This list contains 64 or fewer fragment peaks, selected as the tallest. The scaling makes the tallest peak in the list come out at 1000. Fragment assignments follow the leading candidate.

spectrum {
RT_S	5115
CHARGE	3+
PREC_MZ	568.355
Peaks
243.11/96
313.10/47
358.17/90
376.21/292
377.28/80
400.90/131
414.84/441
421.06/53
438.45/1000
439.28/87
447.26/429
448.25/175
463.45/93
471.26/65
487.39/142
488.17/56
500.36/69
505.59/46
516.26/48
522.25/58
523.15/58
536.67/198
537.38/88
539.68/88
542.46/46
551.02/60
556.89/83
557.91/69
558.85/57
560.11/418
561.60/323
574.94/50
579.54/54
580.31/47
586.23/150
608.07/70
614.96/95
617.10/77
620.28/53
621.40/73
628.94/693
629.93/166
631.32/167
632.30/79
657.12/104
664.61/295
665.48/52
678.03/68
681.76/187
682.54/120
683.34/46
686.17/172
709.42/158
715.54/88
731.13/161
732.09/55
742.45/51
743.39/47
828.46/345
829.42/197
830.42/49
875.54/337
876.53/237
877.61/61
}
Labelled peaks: 376.21 y1, 447.26 y2, 631.32 y4, 875.54 y6, 438.45 y6^2, 617.10 y7^2, 681.76 y8^2, 731.13 y9^2, 243.11 b2, 471.26 b4, 828.46 b5, 414.84 b5^2, 463.45 b6^2, 536.67 b7^2, 628.94 b9^2, 664.61 b10^2, 358.17 y1-18, 377.28 y1 iso1, 448.25 y2 iso1, 632.30 y4 iso1, 829.42 b5 iso1, 876.53 y6 iso1
Match: IEVEK(tmt)PFAIAK(tmt)
Conf.: very strong, 99%
Runners-up: n/a
Formula: C75[13C]8H137N15[15N]2O20 | Monoisotopic mass: 1702.0435 Da | Share of listed intensity explained: 60% | Cleavages seen: 8 of 10 | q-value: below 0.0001 | Source protein: Peptidyl-prolyl cis-trans isomerase B (PPIB, P23284) | Location: 205-215 | Protein's organism: Homo sapiens | Observed mass: 1702.043 Da

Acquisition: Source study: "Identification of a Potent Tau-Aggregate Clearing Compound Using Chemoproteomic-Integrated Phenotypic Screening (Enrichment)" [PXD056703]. Sample species: Homo sapiens. Sample details: strain: SH-SY5Y; material: cell lysate; extract: streptavidin enrichment of probe-labelled proteins. The proteins had been digested by trypsin. Mass spectrometer Orbitrap Fusion Lumos, fragmentation CID. Fragment tolerance: 0.5 m/z.